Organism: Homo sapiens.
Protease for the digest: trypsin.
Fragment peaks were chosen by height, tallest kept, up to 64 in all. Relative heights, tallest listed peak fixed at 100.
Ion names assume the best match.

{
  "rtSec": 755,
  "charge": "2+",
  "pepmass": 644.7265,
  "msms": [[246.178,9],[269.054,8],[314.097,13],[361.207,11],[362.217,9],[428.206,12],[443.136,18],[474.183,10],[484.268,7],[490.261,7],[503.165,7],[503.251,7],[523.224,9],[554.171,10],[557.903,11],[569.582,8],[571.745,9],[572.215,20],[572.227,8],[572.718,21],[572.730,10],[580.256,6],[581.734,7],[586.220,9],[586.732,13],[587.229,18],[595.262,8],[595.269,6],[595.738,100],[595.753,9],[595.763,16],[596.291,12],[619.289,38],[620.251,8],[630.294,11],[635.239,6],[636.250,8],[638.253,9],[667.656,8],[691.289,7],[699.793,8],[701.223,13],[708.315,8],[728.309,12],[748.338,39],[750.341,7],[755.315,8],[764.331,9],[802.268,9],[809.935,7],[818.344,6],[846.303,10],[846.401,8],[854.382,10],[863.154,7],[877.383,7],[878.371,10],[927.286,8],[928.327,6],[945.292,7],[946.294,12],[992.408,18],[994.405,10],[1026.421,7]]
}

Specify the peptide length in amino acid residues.
The peptide has 10 residues.

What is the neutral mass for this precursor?
The neutral mass is 1287.438 Da, from (m/z − 1.00728) × 2.

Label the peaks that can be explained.
246.18 is y2 +VK | 361.21 is y3 +D | 619.29 is y5 +EE | 748.34 is y6 +E | 877.38 is y7 +E | 992.41 is y8 +D | 314.10 is b3-98 | 443.14 is b4-98 | 701.22 is b6-98 | 945.29 is b8-98 | 269.05 is a2 | 595.74 is precursor-98^2 | 503.17 is int EDEE

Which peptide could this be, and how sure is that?
S[+79.9663]EDEEEEDVK, probability 99%

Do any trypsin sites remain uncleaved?
Count: 0.

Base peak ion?
Assignment for m/z 595.738: precursor-98^2, i.e. the whole peptide after loss of phosphoric acid.